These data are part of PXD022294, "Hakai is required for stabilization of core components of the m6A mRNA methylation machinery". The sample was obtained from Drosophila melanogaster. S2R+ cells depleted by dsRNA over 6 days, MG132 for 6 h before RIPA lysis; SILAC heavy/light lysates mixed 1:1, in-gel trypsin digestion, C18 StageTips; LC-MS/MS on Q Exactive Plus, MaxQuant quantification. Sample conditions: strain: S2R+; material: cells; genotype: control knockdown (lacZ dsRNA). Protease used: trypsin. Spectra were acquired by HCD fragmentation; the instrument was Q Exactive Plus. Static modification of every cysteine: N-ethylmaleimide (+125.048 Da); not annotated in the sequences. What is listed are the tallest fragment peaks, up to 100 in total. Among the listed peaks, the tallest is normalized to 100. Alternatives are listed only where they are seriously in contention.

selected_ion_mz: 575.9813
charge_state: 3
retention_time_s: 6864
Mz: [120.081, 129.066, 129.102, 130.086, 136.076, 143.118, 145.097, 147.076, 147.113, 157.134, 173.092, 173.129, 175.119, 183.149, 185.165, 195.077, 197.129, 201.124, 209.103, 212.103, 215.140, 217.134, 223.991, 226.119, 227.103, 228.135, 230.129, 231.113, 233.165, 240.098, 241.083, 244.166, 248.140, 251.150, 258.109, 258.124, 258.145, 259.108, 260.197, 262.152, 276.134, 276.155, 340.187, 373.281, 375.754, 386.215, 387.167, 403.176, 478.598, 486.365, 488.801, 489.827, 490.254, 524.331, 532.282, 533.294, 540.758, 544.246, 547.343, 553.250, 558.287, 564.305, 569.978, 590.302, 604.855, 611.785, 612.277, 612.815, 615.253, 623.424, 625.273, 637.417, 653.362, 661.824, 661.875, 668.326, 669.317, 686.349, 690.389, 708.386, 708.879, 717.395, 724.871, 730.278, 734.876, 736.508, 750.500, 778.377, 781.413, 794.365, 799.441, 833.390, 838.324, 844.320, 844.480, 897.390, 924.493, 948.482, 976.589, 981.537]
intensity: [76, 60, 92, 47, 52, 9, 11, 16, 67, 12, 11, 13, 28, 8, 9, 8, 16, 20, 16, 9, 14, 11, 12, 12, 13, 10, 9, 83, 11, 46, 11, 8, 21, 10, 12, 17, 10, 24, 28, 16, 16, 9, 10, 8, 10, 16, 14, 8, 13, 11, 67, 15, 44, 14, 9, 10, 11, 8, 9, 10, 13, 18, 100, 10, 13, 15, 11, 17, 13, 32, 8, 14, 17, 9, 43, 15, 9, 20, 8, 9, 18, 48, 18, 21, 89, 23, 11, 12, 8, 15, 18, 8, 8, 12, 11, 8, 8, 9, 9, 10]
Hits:
1. QFQNDDNKLHLLLK: very high
Molecular formula: C77H124N22O23; Theoretical neutral mass: 1724.9210 Da; Intensity explained: 43%; Bonds covered: 12 of 13; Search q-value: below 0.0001; Precursor neutral mass: 1724.922 Da; Order taken from the database: N7-K8
Identified fragments:
  569.978 parent-H2O 3+
  129.102 y1-H2O
  120.081 Imm-F
  147.113 y1
  717.395 y12-NH3 2+
  130.086 y1-NH3
  661.875 y11 2+
  623.424 y5
  260.197 y2
  259.108 b2-NH3
  736.508 y6
  730.278 b6-H2O
  248.140 a2
  724.871 b12-H2O 2+
  799.441 y13 2+
  653.362 y11-NH3 2+
  258.124 b2-H2O
  276.134 b2
  611.785 b10-H2O 2+
  489.827 y8 2+
  668.326 b11-H2O 2+
  387.167 b3-NH3
  604.855 y10 2+
  615.253 b5-H2O
  844.320 b7-H2O
  486.365 y4
  612.277 b10-NH3 2+
  533.294 y13 3+
  547.343 y9 2+
  373.281 y3
  781.413 b13-H2O 2+
Probably mixed in: TAPELIHVLR [z=2] - b2 173.092, y1 175.119, y4 524.331, y5 637.417, y6 750.500, y8 976.589